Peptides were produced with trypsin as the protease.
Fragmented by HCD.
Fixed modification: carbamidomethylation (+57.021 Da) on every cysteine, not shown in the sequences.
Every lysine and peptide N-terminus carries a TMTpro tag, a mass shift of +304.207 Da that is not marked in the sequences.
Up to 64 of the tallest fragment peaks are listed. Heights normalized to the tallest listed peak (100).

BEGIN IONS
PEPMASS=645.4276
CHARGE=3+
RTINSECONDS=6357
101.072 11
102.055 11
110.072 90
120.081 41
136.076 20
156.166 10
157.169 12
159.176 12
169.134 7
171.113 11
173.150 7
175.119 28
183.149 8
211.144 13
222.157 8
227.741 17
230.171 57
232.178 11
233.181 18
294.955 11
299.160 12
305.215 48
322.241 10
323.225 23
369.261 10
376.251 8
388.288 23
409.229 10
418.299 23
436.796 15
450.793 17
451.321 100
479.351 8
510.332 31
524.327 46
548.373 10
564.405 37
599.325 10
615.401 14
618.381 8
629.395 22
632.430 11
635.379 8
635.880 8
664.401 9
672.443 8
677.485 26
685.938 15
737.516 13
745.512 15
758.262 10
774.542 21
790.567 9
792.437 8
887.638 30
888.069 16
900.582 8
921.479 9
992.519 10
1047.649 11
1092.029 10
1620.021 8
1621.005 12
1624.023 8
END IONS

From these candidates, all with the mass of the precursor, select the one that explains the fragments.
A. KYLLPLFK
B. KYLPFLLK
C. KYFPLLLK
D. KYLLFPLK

Answer: C
b and y ions matched to peaks: 5 for A, 9 for B, 12 for C and 7 for D.

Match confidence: 99%
Assignments:
- Imm-F, 120.081
- Imm-Y, 136.076
- cleaved tag, 305.215
- b1^2, 369.261
- b2^2, 450.793
- y1, 451.321
- b3^2, 524.327
- y2, 564.405
- b5^2, 629.395
- y3, 677.485
- b6^2, 685.938
- b1, 737.516
- y4, 790.567
- b2, 900.582
- b3, 1047.649